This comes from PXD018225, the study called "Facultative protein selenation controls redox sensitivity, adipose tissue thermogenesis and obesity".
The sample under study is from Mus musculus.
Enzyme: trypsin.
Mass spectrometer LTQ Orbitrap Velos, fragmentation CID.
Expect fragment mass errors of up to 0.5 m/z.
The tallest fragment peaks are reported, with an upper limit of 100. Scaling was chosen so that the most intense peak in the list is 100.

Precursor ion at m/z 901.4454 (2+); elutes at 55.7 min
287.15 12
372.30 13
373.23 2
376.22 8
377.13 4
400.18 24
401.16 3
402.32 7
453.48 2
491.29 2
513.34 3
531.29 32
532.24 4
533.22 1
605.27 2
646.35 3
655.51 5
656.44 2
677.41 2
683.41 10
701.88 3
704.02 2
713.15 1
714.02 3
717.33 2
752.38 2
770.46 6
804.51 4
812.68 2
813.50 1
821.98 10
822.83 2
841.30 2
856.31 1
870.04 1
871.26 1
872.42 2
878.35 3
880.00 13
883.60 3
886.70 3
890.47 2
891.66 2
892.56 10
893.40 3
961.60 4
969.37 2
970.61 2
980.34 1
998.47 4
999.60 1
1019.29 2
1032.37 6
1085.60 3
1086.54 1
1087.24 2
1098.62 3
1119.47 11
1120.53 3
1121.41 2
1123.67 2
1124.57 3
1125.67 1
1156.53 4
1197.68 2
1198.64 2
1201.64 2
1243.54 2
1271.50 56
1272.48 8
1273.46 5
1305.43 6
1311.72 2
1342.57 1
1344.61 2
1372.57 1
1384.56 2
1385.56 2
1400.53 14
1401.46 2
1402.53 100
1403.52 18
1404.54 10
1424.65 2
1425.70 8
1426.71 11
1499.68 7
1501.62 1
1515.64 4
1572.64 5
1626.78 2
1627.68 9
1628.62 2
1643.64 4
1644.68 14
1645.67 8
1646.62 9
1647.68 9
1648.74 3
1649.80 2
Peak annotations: y3 +VQR at 402.32; y4 +E at 531.29; y5 +D at 646.35; y6 +A at 717.33; y8 +C(nem)S at 1032.37; y9 +S at 1119.47; y10 +W at 1305.43; y11 +P at 1402.53; y11^2+ at 701.88; y12 +L at 1515.64; b1 +(tmt)-G at 287.15; b2 +L at 400.18; b4 +PW at 683.41; b5 +S at 770.46; b6 +C(nem) at 998.47; b7 +S at 1085.60; b8 +A at 1156.53; b9 +D at 1271.50; b10 +E at 1400.53; b11 +V at 1499.68; b12 +Q at 1627.68; y4-H2O at 513.34; b5-H2O at 752.38; a2 at 372.30; a4 at 655.51; p-H2O^2+ at 892.56; b2 13C at 401.16; y4 13C at 532.24; b6 13C at 999.60; b7 13C at 1086.54; y9 13C at 1120.53; b9 13C at 1272.48; b10 13C at 1401.46; y11 13C at 1403.52; b12 13C at 1628.62
Call: (tmt)-GLPWSC(nem)SADEVQR (confidence 99%)
Theoretical neutral mass: 1800.8668 Da | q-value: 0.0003 | Source protein: Heterogeneous nuclear ribonucleoprotein H (Hnrnph1, O35737) | Protein's organism: Mus musculus | Residues the ladder does not order: none